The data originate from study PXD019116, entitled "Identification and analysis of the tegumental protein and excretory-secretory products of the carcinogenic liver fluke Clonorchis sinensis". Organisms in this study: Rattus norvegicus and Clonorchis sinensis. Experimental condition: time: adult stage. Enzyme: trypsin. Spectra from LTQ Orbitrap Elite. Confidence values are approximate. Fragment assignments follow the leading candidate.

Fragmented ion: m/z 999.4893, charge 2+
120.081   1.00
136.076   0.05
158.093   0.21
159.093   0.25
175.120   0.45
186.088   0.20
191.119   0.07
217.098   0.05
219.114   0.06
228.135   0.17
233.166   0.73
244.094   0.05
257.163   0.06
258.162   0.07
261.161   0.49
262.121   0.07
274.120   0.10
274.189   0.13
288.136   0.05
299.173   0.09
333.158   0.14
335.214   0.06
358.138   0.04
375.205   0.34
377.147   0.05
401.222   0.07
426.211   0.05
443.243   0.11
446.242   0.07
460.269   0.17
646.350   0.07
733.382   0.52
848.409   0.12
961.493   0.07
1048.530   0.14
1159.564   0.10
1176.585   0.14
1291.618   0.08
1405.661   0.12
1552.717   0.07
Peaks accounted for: 175.120 is y(1) +R; 274.189 is y(2) +V; 460.269 is y(3) +W; 646.350 is y(4) +W; 733.382 is y(5) +S; 848.409 is y(6) +D; 961.493 is y(7) +L; 1048.530 is y(8) +S; 1176.585 is y(9) +Q; 1291.618 is y(10) +D; 1405.661 is y(11) +N; 1552.717 is y(12) +F; 261.161 is b(2) +FL; 375.205 is b(3) +N; 446.242 is b(4) +A; 158.093 is y(1)-NH3; 257.163 is y(2)-NH3; 443.243 is y(3)-NH3; 1159.564 is y(9)-NH3; 233.166 is a(2); 186.088 is int(NA); 191.119 is int(AF-CO); 219.114 is int(AF); 228.135 is int(LN); 244.094 is int(DQ); 262.121 is int(FN); 274.120 is int(SW); 299.173 is int(LNA); 333.158 is int(NAF); 358.138 is int(NDQ); 377.147 is int(FND); 120.081 is F immonium; 159.093 is W immonium
Leading candidate: FLNAFNDQSLDSWWVR
Confidence: firm
Calculated mass: 1996.9432 Da
Error: +10.4 ppm
Intensity explained: 94%
Backbone bonds with an ion: 14 of 15
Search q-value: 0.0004
Observed mass: 1996.964 Da
Residues the ladder does not order: F1-L2